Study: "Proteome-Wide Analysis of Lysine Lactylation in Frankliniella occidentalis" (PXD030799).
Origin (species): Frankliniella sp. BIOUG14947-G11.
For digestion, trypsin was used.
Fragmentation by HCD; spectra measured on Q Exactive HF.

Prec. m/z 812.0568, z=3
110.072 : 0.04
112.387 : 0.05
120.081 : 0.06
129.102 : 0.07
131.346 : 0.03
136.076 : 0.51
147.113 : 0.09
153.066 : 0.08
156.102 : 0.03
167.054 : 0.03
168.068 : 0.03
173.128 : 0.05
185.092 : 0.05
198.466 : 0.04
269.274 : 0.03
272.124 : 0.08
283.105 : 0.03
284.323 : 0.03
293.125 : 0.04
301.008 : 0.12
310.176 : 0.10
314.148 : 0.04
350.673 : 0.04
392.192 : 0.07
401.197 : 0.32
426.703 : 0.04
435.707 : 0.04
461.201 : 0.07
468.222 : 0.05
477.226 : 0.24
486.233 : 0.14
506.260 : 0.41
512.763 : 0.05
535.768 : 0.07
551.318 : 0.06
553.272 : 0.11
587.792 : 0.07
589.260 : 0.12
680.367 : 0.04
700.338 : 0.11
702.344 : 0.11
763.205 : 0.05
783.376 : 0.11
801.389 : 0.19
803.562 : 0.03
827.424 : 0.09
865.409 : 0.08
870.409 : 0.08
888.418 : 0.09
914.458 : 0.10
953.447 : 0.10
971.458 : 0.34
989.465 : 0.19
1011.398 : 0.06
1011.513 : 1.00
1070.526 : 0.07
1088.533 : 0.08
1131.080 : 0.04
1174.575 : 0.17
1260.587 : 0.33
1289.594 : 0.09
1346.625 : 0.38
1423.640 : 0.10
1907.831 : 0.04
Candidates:
  HSK[+72.0211]QFTSTVGDYPSFEQIYK 0.90
PTMs: lactylation on K3; Precursor mass error: -0.1 ppm; Share of listed intensity explained: 81%; Protein: Allergen Cr-PI-like (LOC113208947, A0A6J1SMP2); Position in protein: 746-765; Neutral mass: 2433.149 Da; Residues whose order the peaks leave open: H1-Q4, Q17-I18
Fragment annotation: y1+ at 147.113; y2+ at 310.176; y4+ at 551.318; y5+ at 680.367; y6+ at 827.424; y7+ at 914.458; y8+ at 1011.513; y8++ at 506.260; y9+ at 1174.575; y9++ at 587.792; y10+ at 1289.594; y11+ at 1346.625; b4+ at 553.272; b5+ at 700.338; b5++ at 350.673; b6+ at 801.389; b6++ at 401.197; b7+ at 888.418; b8+ at 989.465; b9+ at 1088.533; b11+ at 1260.587; b12+ at 1423.640; y1-H2O+ at 129.102; b6-H2O+ at 783.376; b6-H2O++ at 392.192; b7-H2O+ at 870.409; b7-H2O++ at 435.707; b8-H2O+ at 971.458; b8-H2O++ at 486.233; b9-H2O+ at 1070.526; b9-H2O++ at 535.768; int PS at 185.092; int VGD at 272.124; int PSFE at 461.201; int PSFEQ at 589.260; int PSFEQI at 702.344; immonium H at 110.072; immonium F at 120.081; immonium Y at 136.076